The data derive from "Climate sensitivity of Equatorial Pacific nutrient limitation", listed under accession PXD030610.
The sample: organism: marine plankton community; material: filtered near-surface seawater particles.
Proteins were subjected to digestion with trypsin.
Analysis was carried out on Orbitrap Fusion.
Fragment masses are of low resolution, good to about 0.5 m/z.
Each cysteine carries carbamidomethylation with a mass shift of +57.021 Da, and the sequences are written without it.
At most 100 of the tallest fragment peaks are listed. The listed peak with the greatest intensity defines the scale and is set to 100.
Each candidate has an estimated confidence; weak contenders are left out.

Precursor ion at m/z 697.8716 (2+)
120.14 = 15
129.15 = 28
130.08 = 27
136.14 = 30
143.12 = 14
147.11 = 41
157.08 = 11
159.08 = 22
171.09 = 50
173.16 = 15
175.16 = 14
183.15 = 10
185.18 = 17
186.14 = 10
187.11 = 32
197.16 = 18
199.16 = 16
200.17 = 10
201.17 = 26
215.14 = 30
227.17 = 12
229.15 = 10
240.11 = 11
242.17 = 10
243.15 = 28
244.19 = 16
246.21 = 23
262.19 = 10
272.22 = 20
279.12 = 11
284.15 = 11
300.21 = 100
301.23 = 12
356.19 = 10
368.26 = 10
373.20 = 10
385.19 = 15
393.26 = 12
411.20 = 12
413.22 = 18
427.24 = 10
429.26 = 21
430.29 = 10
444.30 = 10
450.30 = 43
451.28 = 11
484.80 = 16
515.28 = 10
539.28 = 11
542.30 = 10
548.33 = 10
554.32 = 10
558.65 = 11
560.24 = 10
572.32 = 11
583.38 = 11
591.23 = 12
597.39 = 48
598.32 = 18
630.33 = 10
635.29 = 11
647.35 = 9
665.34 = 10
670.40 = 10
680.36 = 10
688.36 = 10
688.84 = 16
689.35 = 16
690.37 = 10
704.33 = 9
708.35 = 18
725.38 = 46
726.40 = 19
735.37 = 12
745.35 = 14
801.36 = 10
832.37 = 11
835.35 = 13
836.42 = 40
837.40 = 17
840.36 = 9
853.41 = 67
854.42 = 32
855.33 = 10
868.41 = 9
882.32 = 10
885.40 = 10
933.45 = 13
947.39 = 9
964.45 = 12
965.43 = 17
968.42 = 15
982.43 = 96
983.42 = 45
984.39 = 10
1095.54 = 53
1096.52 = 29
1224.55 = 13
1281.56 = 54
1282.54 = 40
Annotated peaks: 147.11 (y1 +K), 246.21 (y2 +V), 393.26 (y3 +F), 450.30 (y4 +G), 597.39 (y5 +F), 725.38 (y6 +Q), 853.41 (y7 +Q), 427.24 (y7^2+), 982.43 (y8 +E), 1095.54 (y9 +L), 548.33 (y9^2+), 1224.55 (y10 +E), 1281.56 (y11 +G), 171.09 (b2 +IG), 300.21 (b3 +E), 413.22 (b4 +L), 542.30 (b5 +E), 670.40 (b6 +Q), 229.15 (y2-NH3), 708.35 (y6-NH3), 836.42 (y7-NH3), 964.45 (y8-H2O), 965.43 (y8-NH3), 143.12 (a2), 272.22 (a3), 385.19 (a4), 688.84 (precursor-H2O^2+), 120.14 (imm F), 451.28 (y4 isotope), 598.32 (y5 isotope), 726.40 (y6 isotope), 837.40 (y7-NH3 isotope), 854.42 (y7 isotope), 983.42 (y8 isotope), 1096.52 (y9 isotope), 1282.54 (y11 isotope)
Best hit: IGELEQQFGFVK
Conf.: almost certain
Monoisotopic mass: 1393.7242 Da | Matched intensity: 56% | Backbone bonds with an ion: 11 of 11